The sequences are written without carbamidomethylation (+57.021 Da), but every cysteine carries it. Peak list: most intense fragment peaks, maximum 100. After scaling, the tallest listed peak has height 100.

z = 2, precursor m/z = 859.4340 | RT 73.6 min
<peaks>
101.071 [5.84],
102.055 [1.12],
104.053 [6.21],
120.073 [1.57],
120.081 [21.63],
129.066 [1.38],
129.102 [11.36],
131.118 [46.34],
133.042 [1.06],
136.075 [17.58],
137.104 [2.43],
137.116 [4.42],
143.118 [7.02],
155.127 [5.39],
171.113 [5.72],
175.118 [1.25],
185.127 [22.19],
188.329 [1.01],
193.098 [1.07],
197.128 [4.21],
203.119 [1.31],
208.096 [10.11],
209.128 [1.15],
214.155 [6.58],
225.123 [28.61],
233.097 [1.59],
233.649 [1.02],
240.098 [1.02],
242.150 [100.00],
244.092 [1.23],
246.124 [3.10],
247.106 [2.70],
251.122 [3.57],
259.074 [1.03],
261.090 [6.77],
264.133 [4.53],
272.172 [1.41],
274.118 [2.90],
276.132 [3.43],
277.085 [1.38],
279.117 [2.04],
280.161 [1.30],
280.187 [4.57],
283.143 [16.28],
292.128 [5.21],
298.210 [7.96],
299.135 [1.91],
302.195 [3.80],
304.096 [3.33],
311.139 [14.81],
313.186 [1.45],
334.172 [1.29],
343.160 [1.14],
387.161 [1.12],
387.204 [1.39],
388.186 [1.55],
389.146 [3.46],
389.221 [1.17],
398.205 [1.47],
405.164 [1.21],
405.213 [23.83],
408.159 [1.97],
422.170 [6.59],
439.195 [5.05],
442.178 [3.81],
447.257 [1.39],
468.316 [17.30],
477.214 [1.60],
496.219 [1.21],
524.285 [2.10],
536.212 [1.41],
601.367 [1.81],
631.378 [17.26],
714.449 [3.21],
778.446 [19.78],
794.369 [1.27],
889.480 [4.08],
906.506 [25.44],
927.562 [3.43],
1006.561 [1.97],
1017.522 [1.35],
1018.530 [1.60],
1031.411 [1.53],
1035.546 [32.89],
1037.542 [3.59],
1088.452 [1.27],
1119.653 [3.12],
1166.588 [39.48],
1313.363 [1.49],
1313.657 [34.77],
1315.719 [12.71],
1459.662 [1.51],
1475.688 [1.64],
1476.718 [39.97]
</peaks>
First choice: LQYFMEQFYGIIR(+10.01) [99%]
Mods: a heavy SILAC label on R13; Elemental formula: C76[13C]6H118N14[15N]4O20S; Theoretical neutral mass: 1716.8573 Da; Mass error: -2.3 ppm; Explained intensity: 75%; From protein: DNA-dependent protein kinase catalytic subunit (PRKDC, P78527); Species: Homo sapiens; Observed mass: 1716.853 Da
Peak assignments:
ion	m/z
y1	185.127
y2	298.210
y4	468.316
y5	631.378
y6	778.446
y7	906.506
y8	1035.546
y9	1166.588
y10	1313.657
y11	1476.718
b2	242.150
b3	405.213
y7-NH3	889.480
y8-NH3	1018.530
b2-NH3	225.123
b3-H2O	387.204
b3-NH3	388.186
a2	214.155
internal GI-CO	143.118
internal GI	171.113
internal ME-CO	233.097
internal FM-CO	251.122
internal ME	261.090
internal QY-CO	264.133
internal QF	276.132
internal FM	279.117
internal YF-CO	283.143
internal QY	292.128
internal YF	311.139
internal MEQ	389.146
internal FME	408.159
internal QYF	439.195
internal YFM	442.178
internal YGII	447.257
internal QFYG	496.219
immonium Q	101.071
immonium E	102.055
immonium M	104.053
immonium F	120.081
immonium Y	136.075

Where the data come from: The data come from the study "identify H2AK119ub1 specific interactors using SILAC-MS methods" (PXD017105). The sample was obtained from Homo sapiens. Proteolysis: trypsin. Instrument = Q Exactive; fragmentation = HCD.